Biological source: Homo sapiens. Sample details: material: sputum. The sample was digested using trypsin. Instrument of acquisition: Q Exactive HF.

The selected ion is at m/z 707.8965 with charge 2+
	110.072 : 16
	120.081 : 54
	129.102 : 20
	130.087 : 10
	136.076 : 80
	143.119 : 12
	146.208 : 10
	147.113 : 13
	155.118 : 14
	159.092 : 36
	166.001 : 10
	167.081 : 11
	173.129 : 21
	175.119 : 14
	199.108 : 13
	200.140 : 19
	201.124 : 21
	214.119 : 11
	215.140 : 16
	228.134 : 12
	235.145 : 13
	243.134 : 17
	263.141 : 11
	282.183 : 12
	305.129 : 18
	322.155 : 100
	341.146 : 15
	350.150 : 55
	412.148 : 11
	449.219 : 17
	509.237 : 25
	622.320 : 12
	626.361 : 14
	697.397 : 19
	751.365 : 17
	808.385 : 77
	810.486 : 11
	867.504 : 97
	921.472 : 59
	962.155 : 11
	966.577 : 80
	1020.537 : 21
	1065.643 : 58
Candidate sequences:
1. WYVVGLAGN(-nh3)AILR: 70%
Peak annotations: y1 +R 175.12; y6 626.36; y7 +A 697.40; y8 +L 810.49; y9 +G 867.50; y10 +V 966.58; y11 +V 1065.64; b2 +WY 350.15; b3 +V 449.22; a2 322.16; internal YV-CO 235.15; internal YV 263.14; Y immonium 136.08; W immonium 159.09